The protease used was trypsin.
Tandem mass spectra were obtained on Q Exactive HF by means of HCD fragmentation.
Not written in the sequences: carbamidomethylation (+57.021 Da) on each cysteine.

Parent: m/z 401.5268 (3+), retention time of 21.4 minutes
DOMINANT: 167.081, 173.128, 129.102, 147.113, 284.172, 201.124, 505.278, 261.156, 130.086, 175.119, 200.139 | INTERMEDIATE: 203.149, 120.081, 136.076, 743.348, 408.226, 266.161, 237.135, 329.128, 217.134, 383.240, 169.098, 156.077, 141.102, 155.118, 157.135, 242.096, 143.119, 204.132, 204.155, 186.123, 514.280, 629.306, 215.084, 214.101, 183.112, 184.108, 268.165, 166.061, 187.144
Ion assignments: 147.11 y1; 284.17 y2; 383.24 y3; 514.28 y4; 629.31 y5; 743.35 y6; 129.10 y1-H2O; 130.09 y1-NH3; 266.16 y2-H2O; 242.10 b2-H2O; 329.13 b3-H2O
Candidate: QMSINDMVHK
Certainty: secure
Alternative assignments: none
Calculated mass: 1201.5584 Da
Bond coverage: 6 of 9
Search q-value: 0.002
Measured neutral mass: 1201.559 Da